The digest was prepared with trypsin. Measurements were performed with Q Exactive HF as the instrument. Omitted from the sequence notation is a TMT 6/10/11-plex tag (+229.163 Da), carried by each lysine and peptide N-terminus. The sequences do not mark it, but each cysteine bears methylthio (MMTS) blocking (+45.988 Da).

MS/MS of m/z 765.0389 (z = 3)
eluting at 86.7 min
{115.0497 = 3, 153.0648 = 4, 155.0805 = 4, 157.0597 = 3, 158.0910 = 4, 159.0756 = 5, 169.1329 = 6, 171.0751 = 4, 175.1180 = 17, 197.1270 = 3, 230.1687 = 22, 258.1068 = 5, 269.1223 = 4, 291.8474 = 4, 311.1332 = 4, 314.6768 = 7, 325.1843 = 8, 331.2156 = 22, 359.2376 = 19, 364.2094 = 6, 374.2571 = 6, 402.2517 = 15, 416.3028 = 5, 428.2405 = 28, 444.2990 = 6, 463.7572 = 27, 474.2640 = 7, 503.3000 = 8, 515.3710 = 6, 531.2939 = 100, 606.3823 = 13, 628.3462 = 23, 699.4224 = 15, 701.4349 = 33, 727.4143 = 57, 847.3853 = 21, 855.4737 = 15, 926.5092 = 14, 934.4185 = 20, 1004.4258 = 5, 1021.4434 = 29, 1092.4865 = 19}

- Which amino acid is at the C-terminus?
  R, that is, arginine.

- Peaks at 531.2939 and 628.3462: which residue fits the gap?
  Gap 97.0523: proline (P), residue mass 97.0528.

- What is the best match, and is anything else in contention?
  TAEPVQASSTASSGNSDDAIR
Estimated probability: 0.99

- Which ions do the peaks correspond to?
  y1-NH3 158.0910
internal-AS 159.0756
internal-PV-CO 169.1329
y1 175.1180
internal-PV 197.1270
intact tag 230.1687
internal-PVQ 325.1843
b1 331.2156
y3 359.2376
a2 374.2571
b2 402.2517
y4 474.2640
a3 503.3000
b3 531.2939
b4 628.3462
a5 699.4224
b5 727.4143
y8 847.3853
b6 855.4737
b7 926.5092
y9 934.4185
y10-NH3 1004.4258
y10 1021.4434
y11 1092.4865